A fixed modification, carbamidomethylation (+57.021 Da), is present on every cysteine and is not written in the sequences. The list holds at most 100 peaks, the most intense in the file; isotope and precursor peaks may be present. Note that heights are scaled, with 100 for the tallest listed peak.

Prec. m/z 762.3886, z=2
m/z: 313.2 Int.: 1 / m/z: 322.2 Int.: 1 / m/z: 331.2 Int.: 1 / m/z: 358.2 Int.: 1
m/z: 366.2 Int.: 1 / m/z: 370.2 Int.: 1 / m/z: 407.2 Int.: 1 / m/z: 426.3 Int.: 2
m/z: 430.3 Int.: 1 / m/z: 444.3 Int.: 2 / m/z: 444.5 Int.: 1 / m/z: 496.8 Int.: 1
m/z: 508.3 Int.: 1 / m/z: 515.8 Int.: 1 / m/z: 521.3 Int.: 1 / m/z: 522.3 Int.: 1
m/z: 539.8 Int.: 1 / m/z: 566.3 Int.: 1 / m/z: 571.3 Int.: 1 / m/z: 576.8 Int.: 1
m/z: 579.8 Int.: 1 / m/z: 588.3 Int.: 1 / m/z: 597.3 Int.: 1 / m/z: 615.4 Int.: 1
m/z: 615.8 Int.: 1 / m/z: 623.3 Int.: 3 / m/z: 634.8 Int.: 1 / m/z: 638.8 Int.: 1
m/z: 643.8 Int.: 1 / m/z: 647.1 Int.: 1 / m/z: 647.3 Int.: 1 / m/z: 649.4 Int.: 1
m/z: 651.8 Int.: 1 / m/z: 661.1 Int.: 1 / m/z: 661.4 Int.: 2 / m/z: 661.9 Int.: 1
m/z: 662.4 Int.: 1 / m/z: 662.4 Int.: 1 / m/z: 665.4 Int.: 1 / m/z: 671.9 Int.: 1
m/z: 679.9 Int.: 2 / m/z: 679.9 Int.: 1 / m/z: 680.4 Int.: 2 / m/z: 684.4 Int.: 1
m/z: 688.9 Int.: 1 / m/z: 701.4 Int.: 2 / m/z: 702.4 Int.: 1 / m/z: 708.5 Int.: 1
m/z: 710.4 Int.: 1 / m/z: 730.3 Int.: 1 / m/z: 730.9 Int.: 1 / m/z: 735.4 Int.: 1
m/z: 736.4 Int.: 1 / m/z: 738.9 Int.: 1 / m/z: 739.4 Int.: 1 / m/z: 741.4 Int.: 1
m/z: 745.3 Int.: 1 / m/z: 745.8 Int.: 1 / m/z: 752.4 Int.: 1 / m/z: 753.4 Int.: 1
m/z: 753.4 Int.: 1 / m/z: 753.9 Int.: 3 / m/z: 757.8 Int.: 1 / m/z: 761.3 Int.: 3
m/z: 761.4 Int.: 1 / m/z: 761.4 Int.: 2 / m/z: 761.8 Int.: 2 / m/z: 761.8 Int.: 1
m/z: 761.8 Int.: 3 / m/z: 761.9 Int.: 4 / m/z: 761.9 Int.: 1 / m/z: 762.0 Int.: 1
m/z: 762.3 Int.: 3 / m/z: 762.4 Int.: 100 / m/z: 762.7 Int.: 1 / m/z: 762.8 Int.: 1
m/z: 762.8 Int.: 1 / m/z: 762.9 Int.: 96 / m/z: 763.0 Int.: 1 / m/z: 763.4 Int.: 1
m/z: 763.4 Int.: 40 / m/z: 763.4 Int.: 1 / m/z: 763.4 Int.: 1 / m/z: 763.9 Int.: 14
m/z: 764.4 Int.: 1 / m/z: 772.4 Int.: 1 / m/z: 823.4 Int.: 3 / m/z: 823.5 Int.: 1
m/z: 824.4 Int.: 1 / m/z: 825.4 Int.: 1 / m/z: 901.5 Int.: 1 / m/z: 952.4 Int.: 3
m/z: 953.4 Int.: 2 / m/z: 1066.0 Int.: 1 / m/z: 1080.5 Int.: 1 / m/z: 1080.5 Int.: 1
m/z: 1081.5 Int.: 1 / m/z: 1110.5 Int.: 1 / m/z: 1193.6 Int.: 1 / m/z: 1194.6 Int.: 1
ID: SDKLKEAETRAEF (99%)
Modified residues: none; Backbone bonds with an ion: 9 of 12; Observed mass: 1522.763 Da; Order not shown by the fragments: S1-D2, A11-F13
Peak assignments: 623.3 y5, 952.4 y8, 823.4 y7, 444.3 b4, 661.4 y11(2+), 701.4 b6, 953.4 y8 M+1, 426.3 b4-H2O, 753.4 parent-H2O(2+), 331.2 b3, 1080.5 y9, 597.3 y10(2+), 752.4 y6, 1081.5 y9 M+1, 522.3 y4, 1193.6 y10, 901.5 b8, 366.2 y3, 772.4 b7, 735.4 y6-NH3, 684.4 b6-NH3, 313.2 b3-H2O, 702.4 b6 M+1

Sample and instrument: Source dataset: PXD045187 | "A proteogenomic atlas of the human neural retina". Sample species: Homo sapiens. Experimental condition: material: neural retina; clinical group: healthy (no visual impairment). For digestion, chymotrypsin was used. Instrument used: timsTOF Pro 2. Fragment tolerance: 0.5 m/z.